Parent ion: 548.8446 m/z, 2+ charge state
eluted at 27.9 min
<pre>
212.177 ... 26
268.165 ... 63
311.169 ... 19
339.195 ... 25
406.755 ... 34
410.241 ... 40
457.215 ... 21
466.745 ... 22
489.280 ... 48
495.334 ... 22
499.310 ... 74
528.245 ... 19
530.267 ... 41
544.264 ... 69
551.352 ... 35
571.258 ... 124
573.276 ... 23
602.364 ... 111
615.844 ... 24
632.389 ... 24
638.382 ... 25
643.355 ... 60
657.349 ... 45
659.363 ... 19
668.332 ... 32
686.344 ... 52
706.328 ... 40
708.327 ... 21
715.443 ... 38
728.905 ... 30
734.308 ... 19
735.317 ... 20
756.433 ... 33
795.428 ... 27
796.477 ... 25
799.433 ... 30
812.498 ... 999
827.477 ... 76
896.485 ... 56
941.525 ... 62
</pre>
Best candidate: VK[+57.0215]PLLQVSR
Match confidence: toss-up, 50%
Not ruled out: [+57.0215]-VKPLLQVSR, toss-up, 40%
From protein: Myosin-9 (MYH9, P35579)
Position in protein: 834-842
Measured neutral mass: 1095.675 Da
Labelled peaks (top candidate):
  268.17 b2-NH3
  406.76 y7^2
  489.28 y4
  495.33 b4
  499.31 y8^2
  602.36 y5
  715.44 y6
  812.50 y7

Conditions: Species of origin: Homo sapiens. Sample details: strain: FreeStyle 293-F; material: cells; treatment: glucagon (1-29); dose: 1 µM; time: 10 min. Peptides were generated by digestion with trypsin.